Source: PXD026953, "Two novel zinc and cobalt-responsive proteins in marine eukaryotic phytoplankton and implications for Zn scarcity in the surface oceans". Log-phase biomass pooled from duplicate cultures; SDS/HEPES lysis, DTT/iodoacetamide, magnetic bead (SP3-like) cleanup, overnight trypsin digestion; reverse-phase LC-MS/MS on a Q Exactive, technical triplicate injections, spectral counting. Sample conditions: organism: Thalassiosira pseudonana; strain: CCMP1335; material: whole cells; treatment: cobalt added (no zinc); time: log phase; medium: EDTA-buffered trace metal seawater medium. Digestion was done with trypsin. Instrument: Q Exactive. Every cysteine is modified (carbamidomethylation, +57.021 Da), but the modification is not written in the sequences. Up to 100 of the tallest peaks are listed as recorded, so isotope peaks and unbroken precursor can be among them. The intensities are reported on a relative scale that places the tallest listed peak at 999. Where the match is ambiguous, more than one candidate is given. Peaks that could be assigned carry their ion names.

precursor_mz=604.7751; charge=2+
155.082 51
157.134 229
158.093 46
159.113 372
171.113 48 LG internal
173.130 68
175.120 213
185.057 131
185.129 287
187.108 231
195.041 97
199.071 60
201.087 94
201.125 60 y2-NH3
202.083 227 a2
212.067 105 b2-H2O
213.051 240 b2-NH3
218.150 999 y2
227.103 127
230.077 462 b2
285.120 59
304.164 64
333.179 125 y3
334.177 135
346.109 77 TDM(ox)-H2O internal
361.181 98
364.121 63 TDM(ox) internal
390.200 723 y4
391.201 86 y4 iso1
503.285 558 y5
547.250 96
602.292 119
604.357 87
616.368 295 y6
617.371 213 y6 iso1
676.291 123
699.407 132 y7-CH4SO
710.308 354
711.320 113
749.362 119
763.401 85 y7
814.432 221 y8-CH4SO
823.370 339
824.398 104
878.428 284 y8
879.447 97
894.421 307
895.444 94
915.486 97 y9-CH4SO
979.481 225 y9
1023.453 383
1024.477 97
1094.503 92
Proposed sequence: DNTDM(ox)LLGDAK
Conf.: 0.99
Molecular formula: C48H81N13O21S | Theoretical neutral mass: 1207.5391 Da | Precursor mass error: -2.8 ppm | Matched intensity: 52% | Backbone bonds with an ion: 8 of 10 | Observed mass: 1207.536 Da